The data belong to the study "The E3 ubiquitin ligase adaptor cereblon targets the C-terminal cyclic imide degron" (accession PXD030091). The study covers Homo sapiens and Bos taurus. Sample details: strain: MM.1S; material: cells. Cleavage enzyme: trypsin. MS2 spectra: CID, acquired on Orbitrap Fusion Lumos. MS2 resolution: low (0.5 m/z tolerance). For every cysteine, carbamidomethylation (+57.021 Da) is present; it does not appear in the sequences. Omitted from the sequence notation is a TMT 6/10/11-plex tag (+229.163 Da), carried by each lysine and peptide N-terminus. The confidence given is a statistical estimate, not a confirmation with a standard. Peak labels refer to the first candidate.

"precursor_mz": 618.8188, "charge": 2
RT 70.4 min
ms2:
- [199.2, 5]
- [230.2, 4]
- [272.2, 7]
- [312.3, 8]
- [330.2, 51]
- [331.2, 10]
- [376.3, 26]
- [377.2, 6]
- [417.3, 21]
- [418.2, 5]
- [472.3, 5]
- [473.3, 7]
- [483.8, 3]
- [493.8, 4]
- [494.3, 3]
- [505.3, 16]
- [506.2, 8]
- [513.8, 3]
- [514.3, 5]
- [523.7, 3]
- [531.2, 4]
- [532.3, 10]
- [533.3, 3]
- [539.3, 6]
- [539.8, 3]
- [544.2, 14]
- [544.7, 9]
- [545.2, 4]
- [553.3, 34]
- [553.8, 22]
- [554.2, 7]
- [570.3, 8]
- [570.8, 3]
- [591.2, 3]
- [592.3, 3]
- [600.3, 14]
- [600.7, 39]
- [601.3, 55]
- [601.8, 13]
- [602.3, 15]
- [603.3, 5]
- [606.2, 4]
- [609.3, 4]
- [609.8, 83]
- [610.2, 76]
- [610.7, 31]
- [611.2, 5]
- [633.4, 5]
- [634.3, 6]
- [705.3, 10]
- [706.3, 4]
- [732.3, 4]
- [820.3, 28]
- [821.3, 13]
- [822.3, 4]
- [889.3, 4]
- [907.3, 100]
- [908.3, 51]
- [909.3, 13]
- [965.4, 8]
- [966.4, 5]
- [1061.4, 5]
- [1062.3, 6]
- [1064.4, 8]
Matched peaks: 330.2 (y3 +PTL) | 417.3 (y4 +S) | 532.3 (y5 +D) | 732.3 (y7 +EA) | 377.2 (b1 +F) | 505.3 (b2 +Q) | 634.3 (b3 +E) | 705.3 (b4 +A) | 820.3 (b5 +D) | 907.3 (b6 +S) | 312.3 (y3-H2O) | 514.3 (y5-H2O) | 889.3 (b6-H2O) | 609.8 (p-H2O(2+)) | 418.2 (y4 iso1) | 533.3 (y5 iso1) | 706.3 (b4 iso1) | 821.3 (b5 iso1) | 908.3 (b6 iso1)
Rank 1: FQEADSPTL 0.99
Modified residues: only the fixed ones
Chemical formula: C52[13C]4H86N11[15N]O19
Monoisotopic mass: 1235.6237 Da
Precursor error: -0.5 ppm
Explained intensity: 45%
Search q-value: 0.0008
From protein: Integrin beta-7 (ITGB7, P26010)
Residues: 790-798
Observed mass: 1235.623 Da
Stretches of unproven order: P7-L9